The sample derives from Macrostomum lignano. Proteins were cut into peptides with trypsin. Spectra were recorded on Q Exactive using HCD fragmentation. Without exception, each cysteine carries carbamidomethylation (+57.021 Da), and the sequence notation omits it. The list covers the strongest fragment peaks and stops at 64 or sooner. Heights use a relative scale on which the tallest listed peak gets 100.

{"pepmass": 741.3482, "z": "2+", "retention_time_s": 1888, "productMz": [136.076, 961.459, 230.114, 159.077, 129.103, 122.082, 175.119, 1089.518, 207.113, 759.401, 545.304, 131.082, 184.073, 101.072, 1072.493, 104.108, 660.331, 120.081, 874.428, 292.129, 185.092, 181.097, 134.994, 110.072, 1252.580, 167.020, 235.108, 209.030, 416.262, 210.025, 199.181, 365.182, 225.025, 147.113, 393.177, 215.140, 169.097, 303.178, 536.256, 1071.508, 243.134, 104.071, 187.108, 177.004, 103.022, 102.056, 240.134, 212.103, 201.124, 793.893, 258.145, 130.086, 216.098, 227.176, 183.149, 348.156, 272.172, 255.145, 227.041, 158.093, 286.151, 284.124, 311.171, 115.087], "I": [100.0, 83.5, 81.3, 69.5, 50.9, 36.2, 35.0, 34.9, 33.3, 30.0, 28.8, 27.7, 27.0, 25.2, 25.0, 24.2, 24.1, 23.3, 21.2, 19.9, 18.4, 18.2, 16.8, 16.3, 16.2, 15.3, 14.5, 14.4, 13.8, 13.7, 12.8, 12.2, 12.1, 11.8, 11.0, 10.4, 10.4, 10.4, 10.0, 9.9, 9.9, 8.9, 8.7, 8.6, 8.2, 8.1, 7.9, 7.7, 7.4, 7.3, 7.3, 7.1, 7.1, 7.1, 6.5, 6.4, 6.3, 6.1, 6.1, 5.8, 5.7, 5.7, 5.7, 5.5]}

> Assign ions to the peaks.
175.119: y1 +R
303.178: y2 +Q
416.262: y3 +L
545.304: y4 +E
660.331: y5 +D
759.401: y6 +V
874.428: y7 +D
961.459: y8 +S
1089.518: y9 +Q
1252.580: y10 +Y
159.077: b2 +SA
230.114: b3 +A
393.177: b4 +Y
158.093: y1-17
286.151: y2-17
1071.508: y9-18
1072.493: y9-17
536.256: y9-18^2
212.103: b3-18
131.082: a2
365.182: a4
207.113: AY-28 internal
215.140: EL-28 internal
216.098: QS internal
235.108: AY internal
243.134: EL internal
292.129: YQ internal
101.072: Q immonium
102.056: E immonium
136.076: Y immonium

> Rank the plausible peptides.
SAAYQSDVDELQR (confidence 0.99)

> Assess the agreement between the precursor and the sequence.
The mass error is +1.6 ppm, as the calculated m/z is 741.3470.